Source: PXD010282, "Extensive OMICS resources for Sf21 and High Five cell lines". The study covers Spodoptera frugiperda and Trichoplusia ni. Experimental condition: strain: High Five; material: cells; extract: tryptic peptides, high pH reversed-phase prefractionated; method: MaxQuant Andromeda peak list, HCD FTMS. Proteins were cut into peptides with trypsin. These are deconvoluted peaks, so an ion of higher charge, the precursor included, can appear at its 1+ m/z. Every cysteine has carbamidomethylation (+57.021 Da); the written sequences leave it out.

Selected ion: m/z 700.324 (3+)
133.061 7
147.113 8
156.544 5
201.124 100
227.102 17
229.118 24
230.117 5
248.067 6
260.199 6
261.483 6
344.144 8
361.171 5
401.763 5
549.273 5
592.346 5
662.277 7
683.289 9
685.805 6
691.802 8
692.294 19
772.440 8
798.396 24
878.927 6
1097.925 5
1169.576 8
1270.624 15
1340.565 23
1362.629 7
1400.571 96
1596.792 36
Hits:
  DLDCPEVTMEHFEHVLK (confidence 0.99)
Modifications: only the fixed ones; Theoretical neutral mass: 2097.9500 Da; Intensity explained: 45%; Backbone bonds with an ion: 8 of 16; Observed mass: 2097.950 Da; Residues the ladder does not order: D1-L2, P5-V7, M9-H11, F12-V15
Matched peaks:
y1+: 147.113
a2+: 201.124
int(PE): 227.102
b2+: 229.118
y2+: 260.199
b3+: 344.144
y6+: 772.440
y13++: 798.396
y9+: 1169.576
y10+: 1270.624